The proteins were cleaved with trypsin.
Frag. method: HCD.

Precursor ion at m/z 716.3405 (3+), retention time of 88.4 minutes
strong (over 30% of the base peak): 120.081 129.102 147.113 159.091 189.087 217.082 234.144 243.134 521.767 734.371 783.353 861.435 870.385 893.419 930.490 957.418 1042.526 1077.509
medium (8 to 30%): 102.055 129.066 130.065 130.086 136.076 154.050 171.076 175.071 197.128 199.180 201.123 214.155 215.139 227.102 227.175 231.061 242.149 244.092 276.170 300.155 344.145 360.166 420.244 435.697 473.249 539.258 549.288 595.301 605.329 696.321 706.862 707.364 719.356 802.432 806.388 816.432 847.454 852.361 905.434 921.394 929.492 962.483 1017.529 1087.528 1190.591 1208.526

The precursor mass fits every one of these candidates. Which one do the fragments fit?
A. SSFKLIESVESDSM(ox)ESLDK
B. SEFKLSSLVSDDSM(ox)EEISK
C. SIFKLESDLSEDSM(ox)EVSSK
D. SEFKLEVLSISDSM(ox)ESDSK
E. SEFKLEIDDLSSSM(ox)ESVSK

Candidate E, SEFKLEIDDLSSSM(ox)ESVSK. Ion types: b and y; matched: 2 for A, 4 for B, 7 for C, 5 for D and 17 for E.

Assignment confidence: 99%
Peak identities: 102.055 -> imm. E, 120.081 -> imm. F, 129.102 -> y1-H2O, 130.086 -> y1-NH3, 147.113 -> y1, 175.071 -> internal SS, 189.087 -> a2, 201.123 -> internal LS, 215.139 -> internal LE-CO, 217.082 -> b2, 231.061 -> internal DD, 234.144 -> y2, 243.134 -> internal LE, 276.170 -> internal FK, 344.145 -> internal IDD, 420.244 -> y4, 435.697 -> y8^2, 539.258 -> b9^2, 549.288 -> y5, 605.329 -> b5, 696.321 -> y6, 719.356 -> y7-CH4SO, 734.371 -> b6, 783.353 -> y7, 806.388 -> y8-CH4SO, 847.454 -> b7, 870.385 -> y8, 893.419 -> y9-CH4SO, 957.418 -> y9, 962.483 -> b8, 1077.509 -> b9, 1190.591 -> b10